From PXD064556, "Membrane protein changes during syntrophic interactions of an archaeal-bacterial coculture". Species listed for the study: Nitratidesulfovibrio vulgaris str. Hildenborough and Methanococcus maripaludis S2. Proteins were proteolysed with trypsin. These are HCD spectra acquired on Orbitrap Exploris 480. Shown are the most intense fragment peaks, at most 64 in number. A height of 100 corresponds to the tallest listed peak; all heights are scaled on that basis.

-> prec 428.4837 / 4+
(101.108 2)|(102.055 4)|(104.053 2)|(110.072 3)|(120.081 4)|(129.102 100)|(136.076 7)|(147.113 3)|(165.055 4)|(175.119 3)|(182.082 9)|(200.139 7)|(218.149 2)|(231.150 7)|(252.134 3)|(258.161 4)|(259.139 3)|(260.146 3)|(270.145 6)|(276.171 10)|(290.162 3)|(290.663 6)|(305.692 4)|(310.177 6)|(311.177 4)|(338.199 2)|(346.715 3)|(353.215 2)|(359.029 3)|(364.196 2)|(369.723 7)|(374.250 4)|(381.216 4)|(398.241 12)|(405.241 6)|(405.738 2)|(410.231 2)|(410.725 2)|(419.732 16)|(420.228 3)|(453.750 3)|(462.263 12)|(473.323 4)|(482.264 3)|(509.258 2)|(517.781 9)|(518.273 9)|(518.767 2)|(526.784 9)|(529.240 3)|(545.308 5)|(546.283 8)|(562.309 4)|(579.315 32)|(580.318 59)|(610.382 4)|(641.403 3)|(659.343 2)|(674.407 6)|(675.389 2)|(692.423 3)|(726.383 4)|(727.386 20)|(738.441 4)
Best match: SKMQALENAGAHVAKR
Estimated confidence: 0.99
PTMs: none; Theoretical neutral mass: 1709.8995 Da; Matched intensity: 19%; Cleavages seen: 8 of 15; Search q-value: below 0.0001; From protein: Succinate--CoA ligase [ADP-forming] subunit alpha (sucD, Q6LYN5); Position in protein: 261-276; Neutral mass: 1709.906 Da
Interpreted peaks:
* 101.108 = Imm-K
* 102.055 = Imm-E
* 104.053 = Imm-M
* 110.072 = Imm-H
* 175.119 = y1
* 305.692 = y5++
* 369.723 = y7++
* 374.250 = y3
* 405.241 = y8++
* 453.750 = y9-NH3++
* 462.263 = y9++
* 473.323 = y4
* 517.781 = y10-H2O++
* 518.273 = y10-NH3++
* 526.784 = y10++
* 529.240 = b5-NH3
* 610.382 = y5
* 659.343 = b6
* 738.441 = y7